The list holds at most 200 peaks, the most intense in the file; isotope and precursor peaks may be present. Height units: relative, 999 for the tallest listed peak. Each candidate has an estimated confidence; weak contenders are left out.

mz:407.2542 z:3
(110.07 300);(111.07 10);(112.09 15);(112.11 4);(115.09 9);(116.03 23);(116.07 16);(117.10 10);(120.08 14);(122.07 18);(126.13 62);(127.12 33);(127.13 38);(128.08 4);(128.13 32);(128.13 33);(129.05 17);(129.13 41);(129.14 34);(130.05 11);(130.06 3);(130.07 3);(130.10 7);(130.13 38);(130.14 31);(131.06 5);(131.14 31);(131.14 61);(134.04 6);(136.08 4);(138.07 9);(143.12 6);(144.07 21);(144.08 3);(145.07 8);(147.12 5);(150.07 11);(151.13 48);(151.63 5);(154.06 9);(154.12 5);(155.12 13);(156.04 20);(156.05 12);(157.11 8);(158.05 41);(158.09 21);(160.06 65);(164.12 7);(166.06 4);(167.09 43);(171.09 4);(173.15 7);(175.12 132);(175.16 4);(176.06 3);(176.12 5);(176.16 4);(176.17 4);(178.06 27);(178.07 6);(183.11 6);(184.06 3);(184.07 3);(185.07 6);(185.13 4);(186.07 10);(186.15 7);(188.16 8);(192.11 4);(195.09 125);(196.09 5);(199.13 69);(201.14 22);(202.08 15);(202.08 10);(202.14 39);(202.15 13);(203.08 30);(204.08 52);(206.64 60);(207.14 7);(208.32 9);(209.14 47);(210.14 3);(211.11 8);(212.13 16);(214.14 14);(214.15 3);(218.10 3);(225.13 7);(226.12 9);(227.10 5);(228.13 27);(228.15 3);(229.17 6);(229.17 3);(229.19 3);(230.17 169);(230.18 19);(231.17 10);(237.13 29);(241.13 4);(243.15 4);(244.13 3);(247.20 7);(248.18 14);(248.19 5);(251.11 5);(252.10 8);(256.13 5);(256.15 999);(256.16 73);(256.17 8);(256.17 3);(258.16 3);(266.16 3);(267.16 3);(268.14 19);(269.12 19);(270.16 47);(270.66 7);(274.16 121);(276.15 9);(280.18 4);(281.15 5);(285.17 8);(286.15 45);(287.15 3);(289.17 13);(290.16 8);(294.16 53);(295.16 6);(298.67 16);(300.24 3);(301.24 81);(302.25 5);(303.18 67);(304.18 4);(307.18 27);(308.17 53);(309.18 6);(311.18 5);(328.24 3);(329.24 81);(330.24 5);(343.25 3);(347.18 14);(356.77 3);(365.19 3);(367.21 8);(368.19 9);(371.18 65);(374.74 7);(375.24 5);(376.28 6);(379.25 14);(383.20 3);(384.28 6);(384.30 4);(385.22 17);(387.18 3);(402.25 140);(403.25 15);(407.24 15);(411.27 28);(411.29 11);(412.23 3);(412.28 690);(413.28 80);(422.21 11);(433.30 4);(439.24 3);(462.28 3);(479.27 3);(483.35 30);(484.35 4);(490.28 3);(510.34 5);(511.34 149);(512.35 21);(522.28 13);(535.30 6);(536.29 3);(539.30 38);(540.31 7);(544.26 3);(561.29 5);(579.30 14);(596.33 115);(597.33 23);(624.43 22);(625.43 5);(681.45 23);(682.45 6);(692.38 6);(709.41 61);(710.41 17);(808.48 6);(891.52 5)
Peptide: (tmt)-VT(-h2o)VLGHVQR (0.90)
Modifications: a TMT 6/10/11-plex tag on the N-terminus and dehydration on T2 | Formula: C52[13C]4H95N16[15N]O13 | Calculated mass: 1218.7400 Da | Precursor error: +0.6 ppm | Intensity explained: 57%
Peak labels: 110.07 imm H; 111.07 imm H iso1; 112.09 imm R-17; 126.13 reporter ion; 127.12 reporter ion; 127.13 reporter ion; 128.13 reporter ion; 128.13 reporter ion; 129.13 reporter ion; 129.14 reporter ion; 130.13 reporter ion; 130.14 reporter ion; 131.14 reporter ion; 131.14 reporter ion; 155.12 int(T(-h2o)V-28); 157.11 y(1)-18; 158.09 y(1)-17; 167.09 int(GH-28); 175.12 y(1); 176.12 y(1) iso1; 183.11 int(T(-h2o)V); 195.09 int(GH); 196.09 int(GH) iso1; 209.14 int(HV-28); 210.14 int(HV-28) iso1; 228.13 int(VQ); 230.17 whole tag; 231.17 whole tag iso1; 237.13 int(HV); 270.16 y(4)^2; 270.66 y(4)^2 iso1; 285.17 y(2)-18; 286.15 y(2)-17; 287.15 y(2)-17 iso1; 294.16 int(GHV); 295.16 int(GHV) iso1; 298.67 y(5)^2; 301.24 a(1); 302.25 a(1) iso1; 303.18 y(2); 304.18 y(2) iso1; 308.17 int(LGH); 309.18 int(LGH) iso1; 329.24 b(1); 330.24 b(1) iso1; 365.19 int(HVQ); 384.28 a(2); 385.22 y(3)-17; 402.25 y(3); 403.25 y(3) iso1; 407.24 int(VLGH); 412.28 b(2); 413.28 b(2) iso1; 422.21 int(GHVQ); 483.35 a(3); 484.35 a(3) iso1; 511.34 b(3); 512.35 b(3) iso1; 522.28 y(4)-17; 539.30 y(4); 540.31 y(4) iso1; 579.30 y(5)-17; 596.33 y(5); 597.33 y(5) iso1; 624.43 b(4); 625.43 b(4) iso1; 681.45 b(5); 682.45 b(5) iso1; 692.38 y(6)-17; 709.41 y(6); 710.41 y(6) iso1; 808.48 y(7); 891.52 y(8)

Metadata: Origin (species): Homo sapiens. Experimental condition: run type: fraction series; material: cells; fraction: 8. The peptides result from digestion with trypsin. Fragmentation was carried out by HCD, with Q Exactive HF as the instrument.